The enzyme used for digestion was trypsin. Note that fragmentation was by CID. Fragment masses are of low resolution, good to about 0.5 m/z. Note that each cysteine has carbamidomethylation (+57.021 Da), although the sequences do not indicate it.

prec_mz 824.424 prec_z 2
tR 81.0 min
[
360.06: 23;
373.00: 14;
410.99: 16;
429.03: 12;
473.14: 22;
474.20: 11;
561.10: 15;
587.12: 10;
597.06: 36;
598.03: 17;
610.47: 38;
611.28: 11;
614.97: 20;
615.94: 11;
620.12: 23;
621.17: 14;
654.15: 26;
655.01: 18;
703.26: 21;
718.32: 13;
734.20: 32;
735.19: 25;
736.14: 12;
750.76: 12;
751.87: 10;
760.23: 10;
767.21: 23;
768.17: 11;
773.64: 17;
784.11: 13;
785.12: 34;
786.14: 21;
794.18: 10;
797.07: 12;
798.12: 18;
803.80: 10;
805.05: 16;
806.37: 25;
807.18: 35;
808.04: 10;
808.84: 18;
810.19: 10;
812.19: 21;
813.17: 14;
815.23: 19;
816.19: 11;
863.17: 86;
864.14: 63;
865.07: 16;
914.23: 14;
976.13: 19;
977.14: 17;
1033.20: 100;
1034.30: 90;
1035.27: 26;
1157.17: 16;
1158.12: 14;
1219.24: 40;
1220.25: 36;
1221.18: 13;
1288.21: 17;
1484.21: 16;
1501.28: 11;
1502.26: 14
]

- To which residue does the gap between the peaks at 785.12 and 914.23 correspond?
  A gap of 129.11 fits glutamate (E), residue mass 129.04.

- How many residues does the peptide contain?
  14 residues long.

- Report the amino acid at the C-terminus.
  K (lysine).

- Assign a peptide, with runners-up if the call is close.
  #1 ELGEWGIENFLNVK, secure, 99%

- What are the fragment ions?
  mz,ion
360.06,y_3
410.99,b_4-18
429.03,b_4
473.14,y_4
587.12,a_5
597.06,b_5-18
598.03,b_5-18 iso1
610.47,y_10^2
614.97,b_5
620.12,y_5
654.15,b_6-18
703.26,y_12^2
734.20,y_6
767.21,b_7-18
768.17,b_7-18 iso1
785.12,b_7
786.14,b_7 iso1
815.23,precursor-18^2
863.17,y_7
914.23,b_8
976.13,y_8
1033.20,y_9
1157.17,b_10-18
1158.12,b_10-18 iso1
1219.24,y_10
1220.25,y_10 iso1
1288.21,b_11

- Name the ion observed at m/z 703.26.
  m/z 703.26 is y_12^2: the last 12 residues (GEWGIENFLNVK), charge 2+.

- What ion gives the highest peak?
  The ion y_9 accounts for m/z 1033.20: the last 9 residues (GIENFLNVK), charge 1+.

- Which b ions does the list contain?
  b4, b5, b7, b8 and b11.

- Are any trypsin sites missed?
  It has none.